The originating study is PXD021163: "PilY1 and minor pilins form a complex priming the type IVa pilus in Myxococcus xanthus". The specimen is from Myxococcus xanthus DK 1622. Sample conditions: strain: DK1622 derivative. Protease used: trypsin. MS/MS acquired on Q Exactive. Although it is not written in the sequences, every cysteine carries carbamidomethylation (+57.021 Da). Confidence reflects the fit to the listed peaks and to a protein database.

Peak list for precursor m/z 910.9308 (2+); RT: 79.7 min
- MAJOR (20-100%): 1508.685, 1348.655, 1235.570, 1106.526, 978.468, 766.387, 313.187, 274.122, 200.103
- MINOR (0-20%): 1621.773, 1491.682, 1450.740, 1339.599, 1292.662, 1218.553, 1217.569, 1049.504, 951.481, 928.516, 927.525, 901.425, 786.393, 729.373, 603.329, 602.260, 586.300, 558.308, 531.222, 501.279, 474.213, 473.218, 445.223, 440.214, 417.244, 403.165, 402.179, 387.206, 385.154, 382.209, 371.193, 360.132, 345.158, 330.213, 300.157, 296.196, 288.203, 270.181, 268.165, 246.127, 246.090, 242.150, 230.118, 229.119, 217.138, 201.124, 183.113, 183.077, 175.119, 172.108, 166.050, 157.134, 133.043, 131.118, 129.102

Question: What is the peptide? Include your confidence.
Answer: AQICLEGAPDYWELR
Assignment confidence: 90%

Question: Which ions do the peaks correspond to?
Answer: 175.12: y1 +R; 288.20: y2 +L; 417.24: y3 +E; 603.33: y4 +W; 766.39: y5 +Y; 978.47: y7 +PD; 1049.50: y8 +A; 1106.53: y9 +G; 1235.57: y10 +E; 1348.66: y11 +L; 1508.69: y12 +C; 1621.77: y13 +I; 200.10: b2 +AQ; 313.19: b3 +I; 473.22: b4 +C; 586.30: b5 +L; 1218.55: b11; 1217.57: y10-H2O; 183.08: b2-NH3; 172.11: a2; 445.22: a4; 558.31: a5; 242.15: internal QI; 246.13: internal IC-CO; 274.12: internal IC; 300.16: internal LEG; 371.19: internal LEGA; 385.15: internal CLE-H2O; 387.21: internal ICL; 402.18: internal QIC; 403.17: internal CLE; 133.04: C(cam) immonium

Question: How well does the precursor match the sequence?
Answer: The error is -5.1 ppm, given a calculated m/z of 910.9354.

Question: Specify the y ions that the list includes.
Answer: y1, y2, y3, y4, y5, y7, y8, y9, y10, y11, y12 and y13.